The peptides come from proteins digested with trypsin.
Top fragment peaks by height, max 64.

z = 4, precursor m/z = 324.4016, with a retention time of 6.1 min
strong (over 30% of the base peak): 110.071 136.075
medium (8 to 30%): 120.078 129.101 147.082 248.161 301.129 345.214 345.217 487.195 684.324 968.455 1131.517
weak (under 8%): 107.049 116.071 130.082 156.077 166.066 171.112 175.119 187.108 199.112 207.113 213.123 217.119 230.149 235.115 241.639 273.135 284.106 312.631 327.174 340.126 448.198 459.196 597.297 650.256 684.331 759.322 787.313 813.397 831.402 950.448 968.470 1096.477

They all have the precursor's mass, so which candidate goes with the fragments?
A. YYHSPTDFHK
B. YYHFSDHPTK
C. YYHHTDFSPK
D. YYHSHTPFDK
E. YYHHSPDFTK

B, YYHFSDHPTK.

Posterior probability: 0.99
Fragment annotation:
248.161 y2
345.214 y3
241.639 y4^2+
597.297 y5
684.331 y6
831.402 y7
968.455 y8
1131.517 y9
129.101 y1-18
230.149 y2-18
116.071 y2-17^2+
813.397 y7-18
950.448 y8-18
273.135 internal YH-28
301.129 internal YH
340.126 internal SDH
448.198 internal YHF
487.195 internal HFSD
110.071 immonium H
120.078 immonium F
136.075 immonium Y